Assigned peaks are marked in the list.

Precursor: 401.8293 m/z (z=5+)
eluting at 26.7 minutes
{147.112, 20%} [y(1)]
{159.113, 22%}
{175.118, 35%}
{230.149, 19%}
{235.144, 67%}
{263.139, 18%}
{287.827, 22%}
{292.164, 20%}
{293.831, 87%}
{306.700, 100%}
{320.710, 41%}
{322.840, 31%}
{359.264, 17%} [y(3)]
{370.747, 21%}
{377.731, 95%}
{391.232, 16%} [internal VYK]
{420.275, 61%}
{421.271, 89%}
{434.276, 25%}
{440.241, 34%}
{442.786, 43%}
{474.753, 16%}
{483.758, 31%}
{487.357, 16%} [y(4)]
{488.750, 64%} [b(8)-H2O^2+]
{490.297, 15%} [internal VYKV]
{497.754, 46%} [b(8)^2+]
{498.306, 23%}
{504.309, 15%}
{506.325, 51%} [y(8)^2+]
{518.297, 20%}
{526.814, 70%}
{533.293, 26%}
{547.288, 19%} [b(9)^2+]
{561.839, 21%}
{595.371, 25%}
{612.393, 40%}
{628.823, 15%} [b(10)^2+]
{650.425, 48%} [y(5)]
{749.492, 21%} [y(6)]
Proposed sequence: RSRKESYSVYVYKVLK [0.90]
Modified residues: none | Calculated mass: 2004.1156 Da | Bond coverage: 7 of 15 | Observed mass: 2004.110 Da

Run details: Source species: Homo sapiens. The sample: clinical group: rheumatoid arthritis; material: CD14+ monocytes; method: LC-MS/MS Q Exactive. Protein cleavage by trypsin. Fragmented using HCD.